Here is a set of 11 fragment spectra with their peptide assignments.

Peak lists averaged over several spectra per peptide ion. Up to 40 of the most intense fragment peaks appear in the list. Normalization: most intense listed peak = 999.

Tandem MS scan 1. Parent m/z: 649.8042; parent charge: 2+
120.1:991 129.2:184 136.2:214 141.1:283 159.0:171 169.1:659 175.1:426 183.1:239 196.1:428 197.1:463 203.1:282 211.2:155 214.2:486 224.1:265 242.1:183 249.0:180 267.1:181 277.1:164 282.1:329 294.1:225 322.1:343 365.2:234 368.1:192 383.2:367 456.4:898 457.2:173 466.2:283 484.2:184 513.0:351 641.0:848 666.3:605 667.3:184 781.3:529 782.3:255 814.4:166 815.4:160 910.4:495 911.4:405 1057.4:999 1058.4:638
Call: QLFEDSQEFR
Confidence: 99%
Not ruled out: -
Mods: none
Ions assigned:
120.1 991 imm(F)
129.2 184 unassigned
136.2 214 unassigned
141.1 283 unassigned
159.0 171 unassigned
169.1 659 unassigned
175.1 426 y1
183.1 239 unassigned
196.1 428 unassigned
197.1 463 unassigned
203.1 282 unassigned
211.2 155 unassigned
214.2 486 a2
224.1 265 b2-H2O
242.1 183 b2
249.0 180 unassigned
267.1 181 unassigned
277.1 164 unassigned
282.1 329 unassigned
294.1 225 unassigned
322.1 343 y2
365.2 234 unassigned
368.1 192 unassigned
383.2 367 unassigned
456.4 898 unassigned
457.2 173 unassigned
466.2 283 unassigned
484.2 184 unassigned
513.0 351 unassigned
641.0 848 p-H2O^2+
666.3 605 y5
667.3 184 y5 isotope
781.3 529 y6
782.3 255 y6 isotope
814.4 166 unassigned
815.4 160 unassigned
910.4 495 y7
911.4 405 unassigned
1057.4 999 y8
1058.4 638 y8 isotope

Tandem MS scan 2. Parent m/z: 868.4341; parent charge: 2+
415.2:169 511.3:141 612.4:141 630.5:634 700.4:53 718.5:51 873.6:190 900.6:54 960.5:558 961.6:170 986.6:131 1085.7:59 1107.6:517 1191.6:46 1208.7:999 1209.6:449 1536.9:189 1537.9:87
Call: QASQITFSQDGTVPTR
Confidence: 90%
Not ruled out: -
Mods: none
Ions assigned:
415.2 169 b4
511.3 141 b5-NH3
612.4 141 y6-H2O or b6-NH3
630.5 634 y6
700.4 53 unassigned
718.5 51 unassigned
873.6 190 y8
900.6 54 unassigned
960.5 558 y9
961.6 170 y9 isotope
986.6 131 unassigned
1085.7 59 unassigned
1107.6 517 y10
1191.6 46 y11-NH3
1208.7 999 y11
1209.6 449 y11 isotope
1536.9 189 y14
1537.9 87 y14 isotope

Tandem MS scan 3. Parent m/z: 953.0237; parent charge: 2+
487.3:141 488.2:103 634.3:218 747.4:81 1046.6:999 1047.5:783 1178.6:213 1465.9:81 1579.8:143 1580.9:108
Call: LVIDGETMPTTLFQLVK
Confidence: 90%
Not ruled out: -
Mods: none
Ions assigned:
487.3 141 y4
488.2 103 unassigned
634.3 218 y5
747.4 81 y6
1046.6 999 y9
1047.5 783 y9 isotope
1178.6 213 unassigned
1465.9 81 unassigned
1579.8 143 y14
1580.9 108 y14 isotope

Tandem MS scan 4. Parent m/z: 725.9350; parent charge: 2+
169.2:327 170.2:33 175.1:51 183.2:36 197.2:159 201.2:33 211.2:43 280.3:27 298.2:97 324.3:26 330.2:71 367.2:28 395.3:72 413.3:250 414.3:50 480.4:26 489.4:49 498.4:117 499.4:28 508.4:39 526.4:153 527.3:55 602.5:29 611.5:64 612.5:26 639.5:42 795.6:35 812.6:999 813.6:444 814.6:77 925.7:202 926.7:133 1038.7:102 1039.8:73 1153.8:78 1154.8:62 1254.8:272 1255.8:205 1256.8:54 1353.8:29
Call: PVTDLLPLIASGVR
Confidence: 99%
Not ruled out: -
Mods: none
Ions assigned:
169.2 327 a2
170.2 33 unassigned
175.1 51 y1
183.2 36 unassigned
197.2 159 b2
201.2 33 unassigned
211.2 43 unassigned
280.3 27 b3-H2O
298.2 97 b3
324.3 26 unassigned
330.2 71 unassigned
367.2 28 unassigned
395.3 72 b4-H2O
413.3 250 b4
414.3 50 b4 isotope
480.4 26 unassigned
489.4 49 y5
498.4 117 a5
499.4 28 unassigned
508.4 39 b5-H2O
526.4 153 b5
527.3 55 b5 isotope
602.5 29 y6
611.5 64 a6
612.5 26 unassigned
639.5 42 b6
795.6 35 y8-NH3
812.6 999 y8
813.6 444 y8 isotope
814.6 77 unassigned
925.7 202 y9
926.7 133 y9 isotope
1038.7 102 y10
1039.8 73 y10 isotope
1153.8 78 y11
1154.8 62 y11 isotope
1254.8 272 y12
1255.8 205 y12 isotope
1256.8 54 unassigned
1353.8 29 y13

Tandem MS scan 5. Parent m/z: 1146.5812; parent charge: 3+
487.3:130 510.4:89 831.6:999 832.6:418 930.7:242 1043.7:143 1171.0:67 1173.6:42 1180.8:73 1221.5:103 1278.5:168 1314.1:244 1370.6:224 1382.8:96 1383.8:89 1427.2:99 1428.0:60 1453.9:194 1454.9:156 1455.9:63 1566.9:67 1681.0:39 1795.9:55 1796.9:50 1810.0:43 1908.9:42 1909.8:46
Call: LAGGVGMILANTEESGEELIADSHLVPATMVGQK
Confidence: 90%
Not ruled out: -
Mods: none
Ions assigned:
487.3 130 unassigned
510.4 89 unassigned
831.6 999 y8
832.6 418 y8 isotope
930.7 242 y9
1043.7 143 y10
1171.0 67 y22^2+
1173.6 42 unassigned
1180.8 73 y11
1221.5 103 y23^2+
1278.5 168 y24^2+
1314.1 244 y25^2+
1370.6 224 y26^2+
1382.8 96 y13
1383.8 89 y13 isotope
1427.2 99 y27^2+
1428.0 60 unassigned
1453.9 194 y14
1454.9 156 y14 isotope
1455.9 63 unassigned
1566.9 67 y15
1681.0 39 unassigned
1795.9 55 unassigned
1796.9 50 unassigned
1810.0 43 unassigned
1908.9 42 unassigned
1909.8 46 unassigned

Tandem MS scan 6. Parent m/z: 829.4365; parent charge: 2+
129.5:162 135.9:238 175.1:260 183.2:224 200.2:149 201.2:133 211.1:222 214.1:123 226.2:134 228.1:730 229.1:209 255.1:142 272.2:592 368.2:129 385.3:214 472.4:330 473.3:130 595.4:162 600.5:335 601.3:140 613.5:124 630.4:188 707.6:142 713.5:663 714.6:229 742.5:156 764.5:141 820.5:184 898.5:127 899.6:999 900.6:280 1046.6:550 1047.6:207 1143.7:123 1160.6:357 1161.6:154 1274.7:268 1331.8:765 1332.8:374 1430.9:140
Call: LNVGNNFADLQSLPR
Confidence: 99%
Not ruled out: -
Mods: none
Ions assigned:
129.5 162 unassigned
135.9 238 unassigned
175.1 260 y1
183.2 224 unassigned
200.2 149 a2
201.2 133 unassigned
211.1 222 b2-NH3
214.1 123 unassigned
226.2 134 unassigned
228.1 730 b2
229.1 209 unassigned
255.1 142 y2-NH3
272.2 592 y2
368.2 129 unassigned
385.3 214 y3
472.4 330 y4
473.3 130 y4 isotope
595.4 162 b6-NH3
600.5 335 y5
601.3 140 y5 isotope
613.5 124 unassigned
630.4 188 unassigned
707.6 142 unassigned
713.5 663 y6
714.6 229 y6 isotope
742.5 156 b7-NH3
764.5 141 unassigned
820.5 184 p-H2O^2+
898.5 127 unassigned
899.6 999 y8
900.6 280 y8 isotope
1046.6 550 y9
1047.6 207 y9 isotope
1143.7 123 y10-NH3
1160.6 357 y10
1161.6 154 y10 isotope
1274.7 268 y11
1331.8 765 y12
1332.8 374 y12 isotope
1430.9 140 y13

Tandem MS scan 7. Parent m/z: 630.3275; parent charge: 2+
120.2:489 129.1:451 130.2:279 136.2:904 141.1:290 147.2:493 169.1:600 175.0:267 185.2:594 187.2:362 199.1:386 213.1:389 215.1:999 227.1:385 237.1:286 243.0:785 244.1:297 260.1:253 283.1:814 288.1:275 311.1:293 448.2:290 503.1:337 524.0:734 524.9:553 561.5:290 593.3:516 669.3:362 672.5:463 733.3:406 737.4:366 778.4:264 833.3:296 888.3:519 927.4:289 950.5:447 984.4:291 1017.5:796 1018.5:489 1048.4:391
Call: LEEADQSNILK
Confidence: 99%
Not ruled out: -
Mods: none
Ions assigned:
120.2 489 unassigned
129.1 451 y1-H2O
130.2 279 unassigned
136.2 904 unassigned
141.1 290 unassigned
147.2 493 y1
169.1 600 unassigned
175.0 267 unassigned
185.2 594 unassigned
187.2 362 unassigned
199.1 386 unassigned
213.1 389 unassigned
215.1 999 a2
227.1 385 unassigned
237.1 286 unassigned
243.0 785 b2
244.1 297 unassigned
260.1 253 y2
283.1 814 unassigned
288.1 275 y5^2+
311.1 293 unassigned
448.2 290 unassigned
503.1 337 unassigned
524.0 734 unassigned
524.9 553 unassigned
561.5 290 unassigned
593.3 516 unassigned
669.3 362 unassigned
672.5 463 unassigned
733.3 406 unassigned
737.4 366 unassigned
778.4 264 unassigned
833.3 296 unassigned
888.3 519 y8
927.4 289 unassigned
950.5 447 unassigned
984.4 291 unassigned
1017.5 796 y9
1018.5 489 y9 isotope
1048.4 391 unassigned

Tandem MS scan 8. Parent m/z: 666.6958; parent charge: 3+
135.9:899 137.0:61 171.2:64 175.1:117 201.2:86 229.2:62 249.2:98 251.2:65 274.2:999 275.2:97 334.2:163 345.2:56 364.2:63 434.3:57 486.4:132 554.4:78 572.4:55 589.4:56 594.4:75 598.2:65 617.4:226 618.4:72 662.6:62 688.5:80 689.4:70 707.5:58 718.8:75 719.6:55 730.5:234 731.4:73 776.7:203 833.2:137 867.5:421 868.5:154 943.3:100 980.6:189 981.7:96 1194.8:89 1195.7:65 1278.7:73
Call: LGYLDLETLLHIMPDVR
Confidence: 99%
Not ruled out: -
Mods: none
Ions assigned:
135.9 899 imm(Y)
137.0 61 unassigned
171.2 64 b2
175.1 117 y1
201.2 86 unassigned
229.2 62 unassigned
249.2 98 unassigned
251.2 65 unassigned
274.2 999 y2
275.2 97 unassigned
334.2 163 b3
345.2 56 unassigned
364.2 63 unassigned
434.3 57 y7^2+
486.4 132 y4
554.4 78 unassigned
572.4 55 unassigned
589.4 56 unassigned
594.4 75 unassigned
598.2 65 y10^2+
617.4 226 y5
618.4 72 y5 isotope
662.6 62 y11^2+
688.5 80 unassigned
689.4 70 unassigned
707.5 58 unassigned
718.8 75 y12^2+
719.6 55 unassigned
730.5 234 y6
731.4 73 y6 isotope
776.7 203 y13^2+
833.2 137 y14^2+
867.5 421 y7
868.5 154 y7 isotope
943.3 100 y16^2+
980.6 189 y8
981.7 96 y8 isotope
1194.8 89 y10
1195.7 65 y10 isotope
1278.7 73 unassigned

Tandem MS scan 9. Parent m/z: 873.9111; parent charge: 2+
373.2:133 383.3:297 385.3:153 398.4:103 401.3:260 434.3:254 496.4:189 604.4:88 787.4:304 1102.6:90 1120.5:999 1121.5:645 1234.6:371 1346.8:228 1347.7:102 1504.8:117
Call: LESALISDMHTDC(+57.02)VR
Confidence: 90%
Not ruled out: -
Mods: carbamidomethylation on C13
Ions assigned:
373.2 133 a4
383.3 297 b4-H2O
385.3 153 unassigned
398.4 103 unassigned
401.3 260 b4
434.3 254 y3
496.4 189 b5-H2O
604.4 88 unassigned
787.4 304 y6
1102.6 90 y9-H2O
1120.5 999 y9
1121.5 645 y9 isotope
1234.6 371 unassigned
1346.8 228 y11
1347.7 102 y11 isotope
1504.8 117 y13

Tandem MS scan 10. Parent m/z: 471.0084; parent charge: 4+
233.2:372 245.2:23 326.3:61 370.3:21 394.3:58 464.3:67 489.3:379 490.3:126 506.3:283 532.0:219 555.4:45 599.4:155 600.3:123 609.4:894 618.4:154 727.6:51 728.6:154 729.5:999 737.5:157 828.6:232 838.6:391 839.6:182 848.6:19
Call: PYIDQIAEITKPHVEK
Confidence: 90%
Not ruled out: -
Mods: none
Ions assigned:
233.2 372 a2
245.2 23 b4^2+
326.3 61 unassigned
370.3 21 unassigned
394.3 58 unassigned
464.3 67 unassigned
489.3 379 b4
490.3 126 b4 isotope
506.3 283 unassigned
532.0 219 y9-H2O^2+
555.4 45 unassigned
599.4 155 b5-H2O
600.3 123 unassigned
609.4 894 y5
618.4 154 unassigned
727.6 51 unassigned
728.6 154 unassigned
729.5 999 unassigned
737.5 157 y6
828.6 232 unassigned
838.6 391 y7
839.6 182 y7 isotope
848.6 19 unassigned

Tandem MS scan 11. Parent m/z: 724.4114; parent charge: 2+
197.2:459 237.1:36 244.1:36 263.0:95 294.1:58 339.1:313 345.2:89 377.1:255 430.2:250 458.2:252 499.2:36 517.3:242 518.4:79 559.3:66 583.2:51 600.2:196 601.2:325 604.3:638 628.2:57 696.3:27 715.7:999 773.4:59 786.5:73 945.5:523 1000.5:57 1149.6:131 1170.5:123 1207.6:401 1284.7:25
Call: QLGGFDLLSSLGLK
Confidence: 90%
Not ruled out: -
Mods: none
Ions assigned:
197.2 459 unassigned
237.1 36 unassigned
244.1 36 unassigned
263.0 95 unassigned
294.1 58 unassigned
339.1 313 b4-NH3
345.2 89 unassigned
377.1 255 unassigned
430.2 250 y4
458.2 252 unassigned
499.2 36 y5-H2O
517.3 242 y5
518.4 79 y5 isotope
559.3 66 unassigned
583.2 51 unassigned
600.2 196 b6-H2O
601.2 325 b6-NH3
604.3 638 y6
628.2 57 unassigned
696.3 27 unassigned
715.7 999 p-H2O^2+
773.4 59 unassigned
786.5 73 unassigned
945.5 523 y9
1000.5 57 b10-H2O
1149.6 131 y11
1170.5 123 b12-H2O
1207.6 401 unassigned
1284.7 25 b13-NH3

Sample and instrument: The sample was sourced from Zea mays. Which fragmentation method? HCD. MS2 resolution: low (0.5 m/z tolerance).